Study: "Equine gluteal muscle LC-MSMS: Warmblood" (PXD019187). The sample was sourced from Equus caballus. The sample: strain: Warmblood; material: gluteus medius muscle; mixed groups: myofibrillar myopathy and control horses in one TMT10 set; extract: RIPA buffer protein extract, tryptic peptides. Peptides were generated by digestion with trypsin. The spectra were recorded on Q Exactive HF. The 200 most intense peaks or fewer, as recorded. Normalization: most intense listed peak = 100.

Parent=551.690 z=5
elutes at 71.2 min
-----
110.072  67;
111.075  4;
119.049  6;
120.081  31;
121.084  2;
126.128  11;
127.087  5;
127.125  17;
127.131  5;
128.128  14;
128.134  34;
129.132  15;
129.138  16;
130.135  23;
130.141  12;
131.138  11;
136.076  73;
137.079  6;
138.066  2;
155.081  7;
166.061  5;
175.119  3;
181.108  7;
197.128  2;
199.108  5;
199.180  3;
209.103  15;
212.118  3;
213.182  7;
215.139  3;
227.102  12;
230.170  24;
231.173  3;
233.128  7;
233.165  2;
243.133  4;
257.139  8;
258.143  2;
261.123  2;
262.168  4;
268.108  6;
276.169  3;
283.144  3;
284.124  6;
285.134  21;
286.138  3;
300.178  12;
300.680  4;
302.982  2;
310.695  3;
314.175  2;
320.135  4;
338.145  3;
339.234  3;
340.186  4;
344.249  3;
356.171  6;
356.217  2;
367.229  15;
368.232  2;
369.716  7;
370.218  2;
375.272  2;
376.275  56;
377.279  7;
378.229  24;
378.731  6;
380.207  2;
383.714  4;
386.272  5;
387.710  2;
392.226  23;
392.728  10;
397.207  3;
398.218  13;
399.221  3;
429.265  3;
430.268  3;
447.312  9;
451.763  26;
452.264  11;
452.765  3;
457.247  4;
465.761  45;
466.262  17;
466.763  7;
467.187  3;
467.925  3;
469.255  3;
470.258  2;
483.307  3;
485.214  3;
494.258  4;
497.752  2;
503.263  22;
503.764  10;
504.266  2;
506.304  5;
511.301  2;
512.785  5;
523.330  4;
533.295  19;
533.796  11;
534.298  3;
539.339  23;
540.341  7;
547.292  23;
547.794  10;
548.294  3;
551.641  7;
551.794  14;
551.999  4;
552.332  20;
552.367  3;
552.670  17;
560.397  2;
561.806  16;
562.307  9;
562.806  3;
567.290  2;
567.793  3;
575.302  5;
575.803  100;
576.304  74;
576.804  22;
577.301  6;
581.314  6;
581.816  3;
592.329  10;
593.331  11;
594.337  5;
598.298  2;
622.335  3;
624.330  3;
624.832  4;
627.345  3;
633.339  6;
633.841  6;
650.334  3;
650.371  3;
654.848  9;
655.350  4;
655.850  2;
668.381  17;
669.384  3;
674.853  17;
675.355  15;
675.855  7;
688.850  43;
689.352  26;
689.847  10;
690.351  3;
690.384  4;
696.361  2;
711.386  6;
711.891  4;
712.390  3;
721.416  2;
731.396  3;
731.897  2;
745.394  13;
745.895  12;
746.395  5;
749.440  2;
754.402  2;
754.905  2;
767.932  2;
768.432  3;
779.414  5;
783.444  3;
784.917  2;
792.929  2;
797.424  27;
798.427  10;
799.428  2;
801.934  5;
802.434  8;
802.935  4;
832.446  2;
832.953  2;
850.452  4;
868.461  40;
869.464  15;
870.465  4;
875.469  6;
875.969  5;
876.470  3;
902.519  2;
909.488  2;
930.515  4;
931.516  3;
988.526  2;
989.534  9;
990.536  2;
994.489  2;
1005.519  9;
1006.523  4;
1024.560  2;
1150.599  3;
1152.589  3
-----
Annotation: 376.275 [y(1)+ +K[TMT6plex]] | 539.339 [y(2)+ +Y] | 668.381 [y(3)+ +E] | 797.424 [y(4)+ +E] | 868.461 [y(5)+ +A] | 1005.519 [y(6)+ +H] | 503.263 [y(6)++] | 1152.589 [y(7)+ +F] | 633.339 [y(8)++ +L] | 754.402 [y(10)++ +EL] | 386.272 [b(1)+ +[TMT6plex]-R] | 523.330 [b(2)+ +H] | 262.168 [b(2)++] | 310.695 [b(3)++ +P] | 783.444 [b(4)+ +Y] | 392.226 [b(4)++] | 930.515 [b(5)+ +F] | 465.761 [b(5)++] | 547.292 [b(6)++ +Y] | 1150.599 [b(7)+ +G] | 575.803 [b(7)++] | 624.330 [b(8)++ +P] | 688.850 [b(9)++ +E] | 745.394 [b(10)++ +L] | 801.934 [b(11)++ +L] | 875.469 [b(12)++ +F] | 696.361 [b(15)+++ +HAE] | 650.371 [y(3)-H2O+] | 779.414 [y(4)-H2O+] | 850.452 [y(5)-H2O+] | 494.258 [y(6)-H2O++] | 567.793 [y(7)-H2O++] | 624.832 [y(8)-NH3++] | 506.304 [b(2)-NH3+] | 383.714 [b(4)-NH3++] | 457.247 [b(5)-NH3++] | 567.290 [b(7)-NH3++] | 792.929 [b(11)-H2O++] | 902.519 [a(5)+] | 127.087 [int(GP-CO)] | 155.081 [int(GP)] | 181.108 [int(HA-CO)] | 199.108 [int(PE-CO)] | 209.103 [int(HA)] | 215.139 [int(EL-CO)] | 227.102 [int(PE)] | 233.128 [int(PY-CO)] | 243.133 [int(EL)] | 257.139 [int(FH-CO)] | 261.123 [int(PY)] | 284.124 [int(GPE)] | 285.134 [int(FH)] | 320.135 [int(HAE-H2O)] | 338.145 [int(HAE)] | 340.186 [int(PEL)] | 356.171 [int(FHA)] | 356.217 [int(ELL)] | 397.207 [int(GPEL)] | 398.218 [int(LFH)] | 467.187 [int(HAEE)] | 469.255 [int(LFHA)] | 485.214 [int(FHAE)] | 511.301 [int(LLFH)] | 110.072 [imm(H)] | 120.081 [imm(F)] | 136.076 [imm(Y)] | 230.170 [whole tag] | 126.128 [reporter] | 127.125 [reporter] | 127.131 [reporter] | 128.128 [reporter] | 128.134 [reporter] | 129.132 [reporter] | 129.138 [reporter] | 130.135 [reporter] | 130.141 [reporter] | 131.138 [reporter] | 111.075 [imm(H) isotope] | 121.084 [imm(F) isotope] | 137.079 [imm(Y) isotope] | 231.173 [whole tag isotope] | 258.143 [int(FH-CO) isotope] | 286.138 [int(FH) isotope] | 377.279 [y(1)+ isotope] | 392.728 [b(4)++ isotope] | 399.221 [int(LFH) isotope] | 466.262 [b(5)++ isotope] | 466.763 [b(5)++ 2nd isotope] | 470.258 [int(LFHA) isotope] | 503.764 [y(6)++ isotope] | 504.266 [y(6)++ 2nd isotope] | 540.341 [y(2)+ isotope] | 547.794 [b(6)++ isotope] | 548.294 [b(6)++ 2nd isotope] | 576.304 [b(7)++ isotope] | 576.804 [b(7)++ 2nd isotope] | 577.301 [b(7)++ 3rd isotope] | 633.841 [y(8)++ isotope] | 669.384 [y(3)+ isotope] | 689.352 [b(9)++ isotope] | 689.847 [b(9)++ 2nd isotope] | 690.351 [b(9)++ 3rd isotope] | 745.895 [b(10)++ isotope] | 746.395 [b(10)++ 2nd isotope] | 754.905 [y(10)++ isotope] | 798.427 [y(4)+ isotope] | 799.428 [y(4)+ 2nd isotope] | 802.434 [b(11)++ isotope] | 802.935 [b(11)++ 2nd isotope] | 869.464 [y(5)+ isotope] | 870.465 [y(5)+ 2nd isotope] | 875.969 [b(12)++ isotope] | 876.470 [b(12)++ 2nd isotope] | 931.516 [b(5)+ isotope] | 1006.523 [y(6)+ isotope]
Top candidate: [TMT6plex]-RHPYFYGPELLFHAEEYK[TMT6plex] (0.99)
PTMs: a TMT 6/10/11-plex tag on the N-terminus and a TMT 6/10/11-plex tag on K18
Theoretical neutral mass: 2753.4372 Da
Share of listed intensity explained: 74%
Bond coverage: 17 of 17
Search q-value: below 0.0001
Protein match: Albumin (ALB, P35747)
Residues: 168-185